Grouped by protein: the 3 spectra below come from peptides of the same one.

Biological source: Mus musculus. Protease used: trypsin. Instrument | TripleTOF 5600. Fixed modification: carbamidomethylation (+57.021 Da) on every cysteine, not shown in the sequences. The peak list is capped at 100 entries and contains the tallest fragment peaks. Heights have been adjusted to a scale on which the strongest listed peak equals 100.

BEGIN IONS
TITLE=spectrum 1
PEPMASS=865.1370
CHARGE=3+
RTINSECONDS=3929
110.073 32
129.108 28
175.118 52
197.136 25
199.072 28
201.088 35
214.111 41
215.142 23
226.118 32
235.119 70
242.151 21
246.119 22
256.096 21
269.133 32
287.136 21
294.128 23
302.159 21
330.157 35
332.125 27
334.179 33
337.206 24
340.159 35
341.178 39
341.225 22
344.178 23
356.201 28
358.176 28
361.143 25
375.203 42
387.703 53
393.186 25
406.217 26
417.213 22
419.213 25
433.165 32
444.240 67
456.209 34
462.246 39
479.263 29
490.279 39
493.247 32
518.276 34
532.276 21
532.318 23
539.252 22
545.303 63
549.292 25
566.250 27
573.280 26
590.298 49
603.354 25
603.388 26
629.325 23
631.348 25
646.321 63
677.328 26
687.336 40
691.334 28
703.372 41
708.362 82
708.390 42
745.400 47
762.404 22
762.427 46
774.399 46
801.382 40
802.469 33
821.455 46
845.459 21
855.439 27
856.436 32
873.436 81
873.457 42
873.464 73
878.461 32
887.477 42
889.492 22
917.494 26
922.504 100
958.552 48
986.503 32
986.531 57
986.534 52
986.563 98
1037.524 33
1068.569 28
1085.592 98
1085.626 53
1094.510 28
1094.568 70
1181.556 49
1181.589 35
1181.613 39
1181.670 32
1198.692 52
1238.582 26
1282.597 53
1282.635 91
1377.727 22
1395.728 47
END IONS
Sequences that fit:
1. VPSPHLNQLVILTSGDTLYGLAER, probability 99%
Peak labels: 175.118: y1, 375.203: y3, 545.303: y5, 708.362: y6, 821.455: y7, 922.504: y8, 1037.524: y9, 1094.568: y10, 1181.589: y11, 1282.635: y12, 1395.728: y13, 518.276: b5, 631.348: b6, 745.400: b7, 873.457: b8, 986.534: b9, 1085.626: b10, 1198.692: b11, 287.136: y2-NH3, 358.176: y3-NH3, 691.334: y6-NH3, 1377.727: y13-H2O, 855.439: b8-H2O, 856.436: b8-NH3, 1068.569: b10-NH3, 1181.670: b11-NH3, 878.461: b17-NH3^2, 490.279: a5, 845.459: a8, 958.552: a9, 242.151: int GLA, 334.179: int LYG, 462.246: int PHLN, 110.073: immonium H

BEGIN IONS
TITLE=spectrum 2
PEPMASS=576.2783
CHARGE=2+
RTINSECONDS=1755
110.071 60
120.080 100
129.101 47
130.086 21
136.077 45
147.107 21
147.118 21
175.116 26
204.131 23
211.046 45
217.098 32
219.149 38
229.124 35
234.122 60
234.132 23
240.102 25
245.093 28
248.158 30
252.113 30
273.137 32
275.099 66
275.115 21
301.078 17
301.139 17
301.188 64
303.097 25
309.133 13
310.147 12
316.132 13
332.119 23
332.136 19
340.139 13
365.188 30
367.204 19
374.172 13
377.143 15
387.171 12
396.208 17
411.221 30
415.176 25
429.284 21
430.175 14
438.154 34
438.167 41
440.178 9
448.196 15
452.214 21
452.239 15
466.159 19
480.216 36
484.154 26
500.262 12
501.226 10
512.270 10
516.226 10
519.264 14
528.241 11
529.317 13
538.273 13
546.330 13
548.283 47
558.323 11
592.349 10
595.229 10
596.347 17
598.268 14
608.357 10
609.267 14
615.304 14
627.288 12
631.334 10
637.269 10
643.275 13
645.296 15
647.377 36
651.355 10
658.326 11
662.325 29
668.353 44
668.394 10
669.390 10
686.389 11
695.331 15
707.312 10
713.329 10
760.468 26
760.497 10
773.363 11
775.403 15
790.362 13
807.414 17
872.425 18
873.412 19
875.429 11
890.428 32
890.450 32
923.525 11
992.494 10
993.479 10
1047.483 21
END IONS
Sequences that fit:
1. NFDINHYTK, probability 99%
Peak labels: 248.158: y2, 411.221: y3, 548.283: y4, 662.325: y5, 775.403: y6, 890.428: y7, 377.143: b3, 129.101: y1-H2O, 130.086: y1-NH3, 645.296: y5-NH3, 872.425: y7-H2O, 873.412: y7-NH3, 245.093: b2-NH3, 234.122: a2, 365.188: int INH, 480.216: int DINH, 110.071: immonium H, 120.080: immonium F, 136.077: immonium Y

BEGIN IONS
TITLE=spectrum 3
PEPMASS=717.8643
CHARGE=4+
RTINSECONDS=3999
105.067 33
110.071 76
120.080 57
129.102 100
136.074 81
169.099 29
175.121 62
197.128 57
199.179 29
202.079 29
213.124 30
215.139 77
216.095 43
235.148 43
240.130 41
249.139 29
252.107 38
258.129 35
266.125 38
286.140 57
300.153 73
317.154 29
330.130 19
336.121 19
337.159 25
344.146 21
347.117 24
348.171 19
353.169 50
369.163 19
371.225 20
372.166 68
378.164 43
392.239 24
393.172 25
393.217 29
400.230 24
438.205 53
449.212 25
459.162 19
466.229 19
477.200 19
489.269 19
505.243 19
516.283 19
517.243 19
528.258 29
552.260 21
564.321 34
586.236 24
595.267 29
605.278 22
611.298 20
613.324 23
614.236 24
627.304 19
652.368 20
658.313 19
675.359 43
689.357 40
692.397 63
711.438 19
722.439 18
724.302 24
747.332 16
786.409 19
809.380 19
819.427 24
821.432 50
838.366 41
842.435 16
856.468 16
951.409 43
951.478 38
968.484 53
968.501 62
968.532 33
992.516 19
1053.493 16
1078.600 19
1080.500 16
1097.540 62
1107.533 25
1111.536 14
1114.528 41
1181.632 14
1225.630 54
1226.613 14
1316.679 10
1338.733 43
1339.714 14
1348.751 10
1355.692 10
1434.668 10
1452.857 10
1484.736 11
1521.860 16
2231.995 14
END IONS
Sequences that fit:
1. EIM(+15.99)SQHNIYVDALLKEFEQFNKR, probability 99%
Peak labels: 175.121: y1, 564.321: y4, 692.397: y5, 821.432: y6, 968.501: y7, 1097.540: y8, 1225.630: y9, 613.324: y9^2, 1338.733: y10, 819.427: y13^2, 477.200: b4, 1226.613: b20^2, 400.230: y3-NH3, 675.359: y5-NH3, 951.478: y7-NH3, 1080.500: y8-NH3, 372.166: b3-H2O, 724.302: b6-H2O, 838.366: b7-H2O, 215.139: a2, 449.212: a4, 286.140: int VDA, 528.258: int HNIY, 110.071: immonium H, 120.080: immonium F, 136.074: immonium Y

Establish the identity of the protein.
Syndetin (Vps50, Q8CI71).

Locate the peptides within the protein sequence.
NFDINHYTK (247-255), VPSPHLNQLVILTSGDTLYGLAER (706-729), EIMSQHNIYVDALLKEFEQFNKR (807-829).

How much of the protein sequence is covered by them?
In residues: 56 of 964, or 6%.